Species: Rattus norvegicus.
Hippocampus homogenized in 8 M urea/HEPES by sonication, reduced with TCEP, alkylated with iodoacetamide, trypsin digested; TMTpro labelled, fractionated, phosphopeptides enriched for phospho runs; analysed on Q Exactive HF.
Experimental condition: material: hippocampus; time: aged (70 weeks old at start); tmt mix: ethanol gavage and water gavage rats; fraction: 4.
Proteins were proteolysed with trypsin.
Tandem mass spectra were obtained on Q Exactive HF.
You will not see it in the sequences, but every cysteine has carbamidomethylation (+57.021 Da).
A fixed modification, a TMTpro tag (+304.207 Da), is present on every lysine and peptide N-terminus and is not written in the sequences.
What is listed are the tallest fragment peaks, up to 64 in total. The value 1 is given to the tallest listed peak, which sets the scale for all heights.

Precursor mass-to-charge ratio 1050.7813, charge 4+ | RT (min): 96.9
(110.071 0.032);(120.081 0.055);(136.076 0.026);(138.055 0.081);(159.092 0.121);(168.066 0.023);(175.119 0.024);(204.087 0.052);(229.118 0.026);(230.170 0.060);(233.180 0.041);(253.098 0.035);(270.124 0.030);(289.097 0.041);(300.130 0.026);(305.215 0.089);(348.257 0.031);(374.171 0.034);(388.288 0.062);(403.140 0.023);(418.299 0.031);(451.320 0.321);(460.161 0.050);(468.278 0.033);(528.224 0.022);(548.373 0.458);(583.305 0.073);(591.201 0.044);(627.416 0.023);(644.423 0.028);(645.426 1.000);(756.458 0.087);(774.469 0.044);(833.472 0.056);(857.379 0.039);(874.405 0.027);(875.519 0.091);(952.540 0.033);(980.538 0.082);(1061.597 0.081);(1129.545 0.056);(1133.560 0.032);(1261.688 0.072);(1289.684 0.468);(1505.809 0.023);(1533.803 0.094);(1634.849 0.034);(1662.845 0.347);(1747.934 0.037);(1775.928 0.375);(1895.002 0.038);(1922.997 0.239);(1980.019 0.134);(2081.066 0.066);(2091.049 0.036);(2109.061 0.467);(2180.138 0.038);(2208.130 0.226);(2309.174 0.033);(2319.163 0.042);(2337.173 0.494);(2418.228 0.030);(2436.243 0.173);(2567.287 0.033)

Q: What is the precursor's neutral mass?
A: First m/z − 1.00728, then × 4: 4199.096 Da.

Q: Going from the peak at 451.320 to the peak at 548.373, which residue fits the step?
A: The observed gap, 97.053, agrees with the residue mass of proline (P), 97.053.

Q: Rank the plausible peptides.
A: YDCNKPFELFGEVEVMCQNGIWTEPPK 0.99

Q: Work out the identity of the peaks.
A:
645.426,y(3)
2337.173,b(14)
1289.684,b(5)
2109.061,b(12)
548.373,y(2)
1775.928,b(9)
1662.845,b(8)
451.320,y(1)
1922.997,b(10)
2208.130,b(13)
2436.243,b(15)
1980.019,b(11)
159.092,immonium W
1533.803,b(7)
875.519,y(5)
305.215,intact tag
756.458,y(4)-H2O
1061.597,y(6)
583.305,b(2)
1261.688,a(5)
2081.066,a(12)
120.081,immonium F
460.161,int(CQNG)
774.469,y(4)
2319.163,b(14)-H2O
289.097,int(CQ)
857.379,b(4)
2180.138,a(13)
1895.002,a(10)
1747.934,a(9)
2091.049,b(12)-H2O
1634.849,a(8)
374.171,int(PFE)
2567.287,b(16)
2309.174,a(14)
468.278,b(1)
2418.228,b(15)-H2O
229.118,int(EV)
136.076,immonium Y
300.130,int(QNG)
1505.809,a(7)
403.140,int(CQN)
627.416,y(3)-H2O